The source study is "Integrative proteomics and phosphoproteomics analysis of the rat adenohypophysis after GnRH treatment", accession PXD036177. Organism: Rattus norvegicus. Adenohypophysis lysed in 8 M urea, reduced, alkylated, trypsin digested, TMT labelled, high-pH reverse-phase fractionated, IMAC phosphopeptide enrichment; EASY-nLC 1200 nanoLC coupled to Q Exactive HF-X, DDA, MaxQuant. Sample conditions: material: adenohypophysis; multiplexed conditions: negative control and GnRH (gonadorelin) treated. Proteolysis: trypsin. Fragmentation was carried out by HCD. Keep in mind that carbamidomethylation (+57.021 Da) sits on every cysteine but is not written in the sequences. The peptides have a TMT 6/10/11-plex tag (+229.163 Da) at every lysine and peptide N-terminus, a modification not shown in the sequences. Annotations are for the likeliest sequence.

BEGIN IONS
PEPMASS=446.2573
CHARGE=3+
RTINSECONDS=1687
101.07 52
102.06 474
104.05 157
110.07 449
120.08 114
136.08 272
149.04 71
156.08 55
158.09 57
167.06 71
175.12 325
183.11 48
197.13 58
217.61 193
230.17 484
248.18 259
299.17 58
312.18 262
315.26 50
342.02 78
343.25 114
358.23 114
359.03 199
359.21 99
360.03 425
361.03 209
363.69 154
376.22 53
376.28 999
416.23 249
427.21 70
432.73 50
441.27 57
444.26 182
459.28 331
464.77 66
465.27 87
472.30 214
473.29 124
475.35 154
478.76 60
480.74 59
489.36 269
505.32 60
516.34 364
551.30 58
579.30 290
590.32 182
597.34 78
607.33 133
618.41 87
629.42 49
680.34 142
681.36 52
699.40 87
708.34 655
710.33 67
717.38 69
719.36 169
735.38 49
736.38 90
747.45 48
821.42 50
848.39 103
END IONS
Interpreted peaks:
376.28 y1
489.36 y2
618.41 y3
747.45 y4
358.23 b1
459.28 b2
590.32 b3
719.36 b4
441.27 b2-H2O
101.07 Q immonium
102.06 E immonium
104.05 M immonium
230.17 cleaved tag
Suggested sequence: QTMEELK
Confidence: 99%
Molecular formula: C52[13C]8H103N11[15N]2O18S | Intensity explained: 32% | Cleavages seen: 6 of 6 | Organism: Rattus norvegicus | Neutral mass: 1335.750 Da | Stretches of unproven order: none